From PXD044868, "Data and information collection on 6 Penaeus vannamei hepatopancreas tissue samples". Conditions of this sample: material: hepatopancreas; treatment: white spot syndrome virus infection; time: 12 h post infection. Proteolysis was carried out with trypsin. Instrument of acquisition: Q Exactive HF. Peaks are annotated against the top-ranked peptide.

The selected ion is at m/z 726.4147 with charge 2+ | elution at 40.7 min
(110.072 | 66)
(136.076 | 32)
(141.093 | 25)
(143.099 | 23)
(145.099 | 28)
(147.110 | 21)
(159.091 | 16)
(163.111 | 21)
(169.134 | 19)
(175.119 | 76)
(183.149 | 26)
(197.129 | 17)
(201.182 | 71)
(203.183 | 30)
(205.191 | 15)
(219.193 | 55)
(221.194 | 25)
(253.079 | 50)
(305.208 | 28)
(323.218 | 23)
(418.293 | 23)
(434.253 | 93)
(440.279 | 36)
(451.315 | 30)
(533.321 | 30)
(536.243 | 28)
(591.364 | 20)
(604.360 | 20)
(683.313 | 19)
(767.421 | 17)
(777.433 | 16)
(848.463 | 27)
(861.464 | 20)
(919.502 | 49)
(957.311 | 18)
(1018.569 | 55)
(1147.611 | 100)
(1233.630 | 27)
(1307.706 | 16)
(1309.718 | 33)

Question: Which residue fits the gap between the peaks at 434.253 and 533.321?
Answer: That is a gap of 99.068, so it matches valine (V) (residue mass 99.068).

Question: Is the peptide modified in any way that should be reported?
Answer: Yes, the peptide is modified: an iTRAQ 8-plex tag on the N-terminus.

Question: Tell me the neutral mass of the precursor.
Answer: The m/z less the proton mass (1.00728), all multiplied by 2, is 1450.815 Da.

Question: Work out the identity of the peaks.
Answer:
| m/z | ion |
|---|---|
| 175.119 | y1 +R |
| 591.364 | y5 |
| 777.433 | y7 +GE |
| 848.463 | y8 +A |
| 919.502 | y9 +A |
| 1018.569 | y10 +V |
| 434.253 | b1 +(+304.21)-E |
| 533.321 | b2 +V |
| 604.360 | b3 +A |
| 861.464 | b6 +AGE |

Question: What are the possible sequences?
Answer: (+304.21)-EVAAGEVFAVR
Estimated confidence: almost certain